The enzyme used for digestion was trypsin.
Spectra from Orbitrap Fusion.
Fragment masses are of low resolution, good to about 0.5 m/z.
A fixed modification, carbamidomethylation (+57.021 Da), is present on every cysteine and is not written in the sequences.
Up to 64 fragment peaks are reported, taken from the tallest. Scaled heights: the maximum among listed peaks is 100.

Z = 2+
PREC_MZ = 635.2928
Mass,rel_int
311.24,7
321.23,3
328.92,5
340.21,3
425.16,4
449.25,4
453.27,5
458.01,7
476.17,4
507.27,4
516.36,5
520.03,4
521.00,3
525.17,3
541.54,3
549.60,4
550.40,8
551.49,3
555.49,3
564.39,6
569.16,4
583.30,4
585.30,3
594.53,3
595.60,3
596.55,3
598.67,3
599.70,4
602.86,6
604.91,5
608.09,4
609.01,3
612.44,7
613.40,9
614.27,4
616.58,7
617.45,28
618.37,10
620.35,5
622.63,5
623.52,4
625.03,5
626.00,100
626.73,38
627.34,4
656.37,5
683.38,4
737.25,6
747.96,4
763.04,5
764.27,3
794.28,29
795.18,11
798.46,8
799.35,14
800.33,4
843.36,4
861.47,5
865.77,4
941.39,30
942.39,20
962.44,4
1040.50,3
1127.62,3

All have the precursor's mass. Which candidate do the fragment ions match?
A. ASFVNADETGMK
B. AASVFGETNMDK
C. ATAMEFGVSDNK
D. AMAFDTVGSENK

AASVFGETNMDK (B). How many b and y ions match? 3 for A, 13 for B, 2 for C and 2 for D.

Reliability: almost certain
Labelled peaks:
476.17 → b(5)
507.27 → y(4)
626.00 → prec-18^2+
737.25 → y(6)
794.28 → y(7)
795.18 → y(7) 13C
941.39 → y(8)
942.39 → y(8) 13C
1040.50 → y(9)